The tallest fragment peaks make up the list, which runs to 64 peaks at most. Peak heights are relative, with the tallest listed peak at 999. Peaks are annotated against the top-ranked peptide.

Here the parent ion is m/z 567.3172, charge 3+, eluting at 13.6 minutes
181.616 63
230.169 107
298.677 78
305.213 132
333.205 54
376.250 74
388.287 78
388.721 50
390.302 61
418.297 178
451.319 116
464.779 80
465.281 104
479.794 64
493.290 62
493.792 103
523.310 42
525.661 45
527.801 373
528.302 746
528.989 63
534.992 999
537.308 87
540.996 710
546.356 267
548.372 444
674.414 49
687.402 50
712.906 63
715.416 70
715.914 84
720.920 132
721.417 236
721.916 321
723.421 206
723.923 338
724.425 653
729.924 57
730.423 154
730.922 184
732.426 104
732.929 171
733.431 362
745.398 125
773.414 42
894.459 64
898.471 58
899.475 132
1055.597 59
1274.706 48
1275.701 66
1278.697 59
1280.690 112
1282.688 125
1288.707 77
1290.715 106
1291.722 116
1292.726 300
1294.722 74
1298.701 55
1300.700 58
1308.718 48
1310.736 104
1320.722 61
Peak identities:
- 451.319: y1
- 548.372: y2
- 418.297: b1
- 546.356: b2
- 464.779: b5(2+)
- 493.290: b6(2+)
- 674.414: y4-H3PO4
- 527.801: b7-H3PO4(2+)
- 390.302: a1
- 305.213: cleaved tag
Best match: [+304.2071]-LQPERGS[+79.9663]PK[+304.2071]
Certainty: 99%
Could also be: none
Molecular formula: C59[13C]14H125N16[15N]4O23P
Monoisotopic mass: 1698.9315 Da
Precursor mass error: -1.0 ppm
Share of listed intensity explained: 17%
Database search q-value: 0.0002
Species: Homo sapiens
Residues the ladder does not order: P3-R5

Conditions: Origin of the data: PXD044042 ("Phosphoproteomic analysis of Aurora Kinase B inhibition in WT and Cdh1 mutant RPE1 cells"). organism=Homo sapiens. The sample: strain: RPE1; material: cells; tmt mix: wild type and Cdh1 mutant, barasertib and untreated. Protease for the digest: trypsin. The peptide ions were fragmented by HCD; the mass spectrometer was Orbitrap Eclipse.